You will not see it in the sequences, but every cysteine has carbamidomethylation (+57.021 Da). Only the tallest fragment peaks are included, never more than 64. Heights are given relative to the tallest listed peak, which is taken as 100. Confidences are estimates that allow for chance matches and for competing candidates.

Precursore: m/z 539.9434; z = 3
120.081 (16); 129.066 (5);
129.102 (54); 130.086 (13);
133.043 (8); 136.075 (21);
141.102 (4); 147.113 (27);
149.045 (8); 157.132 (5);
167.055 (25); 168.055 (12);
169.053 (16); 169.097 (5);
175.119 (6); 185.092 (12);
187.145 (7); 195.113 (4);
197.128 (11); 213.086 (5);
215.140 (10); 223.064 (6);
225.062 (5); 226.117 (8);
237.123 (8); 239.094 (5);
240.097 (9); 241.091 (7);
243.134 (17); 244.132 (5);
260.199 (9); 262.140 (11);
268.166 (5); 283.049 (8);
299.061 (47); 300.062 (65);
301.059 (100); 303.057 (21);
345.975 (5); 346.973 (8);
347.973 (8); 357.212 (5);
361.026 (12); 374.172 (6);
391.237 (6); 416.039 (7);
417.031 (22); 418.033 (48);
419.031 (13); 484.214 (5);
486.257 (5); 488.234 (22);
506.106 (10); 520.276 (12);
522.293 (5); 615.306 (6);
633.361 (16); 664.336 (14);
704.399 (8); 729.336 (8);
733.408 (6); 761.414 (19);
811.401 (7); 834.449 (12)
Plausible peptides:
- KVEEENQGALEMIK: 99%
Formula: C68H116N18O25S
Monoisotopic mass: 1616.8080 Da
Share of listed intensity explained: 21%
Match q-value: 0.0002
Observed mass: 1616.808 Da
Order taken from the database: K1-E3
Peak identities: 129.102 y1-H2O; 130.086 y1-NH3; 147.113 y1; 260.199 y2; 357.212 b3; 391.237 y3; 486.257 b4; 520.276 y4; 615.306 b5; 633.361 y5; 704.399 y6; 729.336 b6; 761.414 y7

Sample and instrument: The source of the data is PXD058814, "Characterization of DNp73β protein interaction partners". The sample analysed here came from Homo sapiens. Sample conditions: strain: Saos-2; material: cells; extract: co-immunoprecipitate. The digest was prepared with trypsin. Acquired on Q Exactive HF with HCD.